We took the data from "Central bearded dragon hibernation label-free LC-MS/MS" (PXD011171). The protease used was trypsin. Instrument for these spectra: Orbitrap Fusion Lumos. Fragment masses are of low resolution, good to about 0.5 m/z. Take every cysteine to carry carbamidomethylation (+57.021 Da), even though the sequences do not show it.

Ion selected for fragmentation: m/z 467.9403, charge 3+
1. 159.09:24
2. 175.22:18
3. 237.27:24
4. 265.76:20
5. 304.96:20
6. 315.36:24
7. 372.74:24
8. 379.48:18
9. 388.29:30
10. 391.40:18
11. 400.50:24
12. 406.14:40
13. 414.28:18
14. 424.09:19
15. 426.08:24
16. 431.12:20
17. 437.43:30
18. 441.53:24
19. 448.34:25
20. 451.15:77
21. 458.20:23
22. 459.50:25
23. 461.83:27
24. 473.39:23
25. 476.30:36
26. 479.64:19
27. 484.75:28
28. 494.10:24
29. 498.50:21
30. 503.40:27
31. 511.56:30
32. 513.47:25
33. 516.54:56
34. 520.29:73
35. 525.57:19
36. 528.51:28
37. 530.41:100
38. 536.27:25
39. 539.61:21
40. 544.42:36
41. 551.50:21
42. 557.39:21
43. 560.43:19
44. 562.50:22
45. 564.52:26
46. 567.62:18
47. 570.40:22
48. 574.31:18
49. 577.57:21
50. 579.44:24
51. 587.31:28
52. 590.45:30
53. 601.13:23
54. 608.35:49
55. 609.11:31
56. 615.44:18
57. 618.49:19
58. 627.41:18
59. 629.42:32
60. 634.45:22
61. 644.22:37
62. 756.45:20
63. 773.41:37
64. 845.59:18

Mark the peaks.
ion	m/z
y1	175.22
y4	473.39
y5	530.41
y6	629.42
y8	845.59
y10++	544.42
y11++	608.35
y11+++	406.14
b5	557.39
b6	644.22
b7	773.41
a2	159.09
y6++ or b3	315.36

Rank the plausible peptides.
1. SVKELSEVGAVKR (confidence 99%)

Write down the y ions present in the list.
y1, y4, y5, y6, y8, y10 and y11.

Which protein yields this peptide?
Plectin isoform X1 (PLEC, A0A6J0ULI9), residues 3494 to 3506.

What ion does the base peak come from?
Ion: y5. m/z: 530.41. Corresponds to the last 5 residues (GAVKR), charge 1+.